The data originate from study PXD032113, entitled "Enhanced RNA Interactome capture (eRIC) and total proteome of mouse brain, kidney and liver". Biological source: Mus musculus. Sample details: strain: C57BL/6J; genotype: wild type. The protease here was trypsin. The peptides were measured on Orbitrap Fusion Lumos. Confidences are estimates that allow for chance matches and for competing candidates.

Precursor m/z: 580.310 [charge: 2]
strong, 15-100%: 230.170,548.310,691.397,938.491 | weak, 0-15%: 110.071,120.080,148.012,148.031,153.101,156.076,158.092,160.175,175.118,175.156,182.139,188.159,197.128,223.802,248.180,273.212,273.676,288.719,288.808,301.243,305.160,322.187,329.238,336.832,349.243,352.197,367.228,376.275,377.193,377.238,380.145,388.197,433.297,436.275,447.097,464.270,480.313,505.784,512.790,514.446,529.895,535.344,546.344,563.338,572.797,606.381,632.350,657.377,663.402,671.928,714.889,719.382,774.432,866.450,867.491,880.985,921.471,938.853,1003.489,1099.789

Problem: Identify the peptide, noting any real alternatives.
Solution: [+229.1629]-FSVQM[+15.9949]FR 98%

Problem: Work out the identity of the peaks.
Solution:
548.310	precursor-CH4SO++
230.170	intact tag
691.397	b4
175.118	y1
563.338	b3
120.080	imm F
464.270	b2
774.432	b5-CH4SO
719.382	y6-CH4SO
535.344	a3
305.160	y2-NH3
349.243	a1
663.402	a4
158.092	y1-NH3
377.238	b1
322.187	y2
632.350	y5-CH4SO
436.275	a2

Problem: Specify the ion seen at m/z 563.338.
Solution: It is b3 at m/z 563.338: the first 3 residues (FSV), charge 1+.

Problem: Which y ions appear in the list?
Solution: y1 and y2.